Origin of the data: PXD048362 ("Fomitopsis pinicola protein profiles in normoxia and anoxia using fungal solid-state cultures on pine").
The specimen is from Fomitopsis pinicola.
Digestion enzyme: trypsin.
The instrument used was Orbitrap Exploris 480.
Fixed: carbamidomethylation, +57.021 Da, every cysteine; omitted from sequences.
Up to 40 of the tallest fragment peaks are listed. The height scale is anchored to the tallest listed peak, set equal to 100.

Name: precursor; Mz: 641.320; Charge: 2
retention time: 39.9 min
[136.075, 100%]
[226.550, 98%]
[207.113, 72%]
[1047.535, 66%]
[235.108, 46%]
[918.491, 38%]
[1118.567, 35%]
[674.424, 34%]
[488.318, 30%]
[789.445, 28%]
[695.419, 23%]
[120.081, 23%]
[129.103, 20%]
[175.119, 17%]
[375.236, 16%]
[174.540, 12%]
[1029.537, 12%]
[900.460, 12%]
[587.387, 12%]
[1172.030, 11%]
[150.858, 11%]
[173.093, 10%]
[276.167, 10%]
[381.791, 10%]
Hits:
#1 YAEEDSVLVTR	confident, 99%
Modifications: none; Formula: C55H88N14O21; Share of listed intensity explained: 68%; Bonds covered: 10 of 10; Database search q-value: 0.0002; Source protein: Cytochrome P450 (FOMPIDRAFT_149332, S8FAZ6); Neutral mass: 1280.625 Da; Residues whose order the peaks leave open: none
Fragment assignments: 136.075 -> immonium Y, 175.119 -> y1, 207.113 -> a2, 235.108 -> b2, 276.167 -> y2, 375.236 -> y3, 488.318 -> y4, 587.387 -> y5, 674.424 -> y6, 789.445 -> y7, 918.491 -> y8, 1047.535 -> y9, 1118.567 -> y10